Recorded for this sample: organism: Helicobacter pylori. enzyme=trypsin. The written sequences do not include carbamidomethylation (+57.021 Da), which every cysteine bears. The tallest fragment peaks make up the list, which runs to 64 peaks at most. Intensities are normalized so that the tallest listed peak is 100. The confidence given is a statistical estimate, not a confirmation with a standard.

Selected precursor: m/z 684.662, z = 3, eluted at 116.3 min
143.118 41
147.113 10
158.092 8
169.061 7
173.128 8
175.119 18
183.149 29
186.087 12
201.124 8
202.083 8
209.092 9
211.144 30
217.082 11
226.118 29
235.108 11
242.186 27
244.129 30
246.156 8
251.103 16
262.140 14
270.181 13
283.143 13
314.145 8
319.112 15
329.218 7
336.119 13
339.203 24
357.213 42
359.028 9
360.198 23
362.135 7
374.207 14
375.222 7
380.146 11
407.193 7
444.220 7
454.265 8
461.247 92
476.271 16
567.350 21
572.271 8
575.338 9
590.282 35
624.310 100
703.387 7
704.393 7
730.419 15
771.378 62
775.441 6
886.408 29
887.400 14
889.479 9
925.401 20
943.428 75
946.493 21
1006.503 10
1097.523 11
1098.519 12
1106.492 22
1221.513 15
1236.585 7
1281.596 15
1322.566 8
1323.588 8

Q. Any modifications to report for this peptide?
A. Modifications to report: none.

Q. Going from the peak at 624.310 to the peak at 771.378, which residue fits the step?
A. Between the peaks lies a gap of 147.068, matching phenylalanine (F), for which the residue mass is 147.068.

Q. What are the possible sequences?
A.
- DKIPLYTDYGDFYTNAR, probability 99%

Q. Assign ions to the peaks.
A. 158.09 (y1-NH3+); 175.12 (y1+); 183.15 (internal IP-CO); 186.09 (internal NA); 211.14 (internal IP); 217.08 (internal TD); 226.12 (b2-H2O+); 242.19 (internal KI); 244.13 (b2+); 246.16 (y2+); 329.22 (a3+); 336.12 (internal DYG); 339.20 (b3-H2O+); 357.21 (b3+); 360.20 (y3+); 362.14 (internal YTD-H2O); 374.21 (internal PLY); 380.15 (internal YTD); 444.22 (y4-NH3+); 454.27 (b4+); 461.25 (y4+); 567.35 (b5+); 590.28 (internal PLYTD); 624.31 (y5+); 730.42 (b6+); 771.38 (y6+); 886.41 (y7+); 943.43 (y8+); 946.49 (b8+); 1106.49 (y9+); 1221.51 (y10+); 1281.60 (b11+); 1322.57 (y11+)